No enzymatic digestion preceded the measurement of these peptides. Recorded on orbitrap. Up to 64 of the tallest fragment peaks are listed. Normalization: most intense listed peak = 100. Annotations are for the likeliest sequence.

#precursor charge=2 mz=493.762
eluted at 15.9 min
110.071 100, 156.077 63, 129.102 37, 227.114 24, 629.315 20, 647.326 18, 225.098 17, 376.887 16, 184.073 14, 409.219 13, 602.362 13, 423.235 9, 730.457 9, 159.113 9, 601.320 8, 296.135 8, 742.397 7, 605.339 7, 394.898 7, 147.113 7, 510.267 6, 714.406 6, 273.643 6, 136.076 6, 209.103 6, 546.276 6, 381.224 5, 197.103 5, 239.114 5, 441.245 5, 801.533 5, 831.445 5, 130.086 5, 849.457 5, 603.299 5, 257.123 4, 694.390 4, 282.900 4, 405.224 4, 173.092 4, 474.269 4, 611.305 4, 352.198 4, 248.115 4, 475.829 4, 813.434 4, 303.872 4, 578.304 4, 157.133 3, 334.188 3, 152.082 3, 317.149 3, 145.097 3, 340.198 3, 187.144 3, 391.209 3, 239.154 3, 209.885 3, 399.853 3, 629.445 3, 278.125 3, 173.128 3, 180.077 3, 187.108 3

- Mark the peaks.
  156.077 is y1 +H, 227.114 is y2 +A, 340.198 is y3 +I, 441.245 is y4 +T, 578.304 is y5 +H, 849.457 is y8 +SAI, 225.098 is b2 +HS, 296.135 is b3 +A, 409.219 is b4 +I, 546.276 is b5 +H, 273.643 is b5++, 647.326 is b6 +T, 831.445 is b8 +IA, 209.103 is y2-H2O, 423.235 is y4-H2O, 278.125 is b3-H2O, 391.209 is b4-H2O, 629.315 is b6-H2O, 742.397 is b7-H2O, 813.434 is b8-H2O, 197.103 is a2, 381.224 is a4, 239.114 is internal HT, 334.188 is internal IHT-H2O, 352.198 is internal IHT, 110.071 is immonium H

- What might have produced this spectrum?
  HSAIHTIAH - 99%

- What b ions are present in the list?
  b2, b3, b4, b5, b6 and b8.

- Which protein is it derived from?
  NADPH oxidase 2 (CYBB, P04839), residues 111 to 119.

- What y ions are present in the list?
  y1, y2, y3, y4, y5 and y8.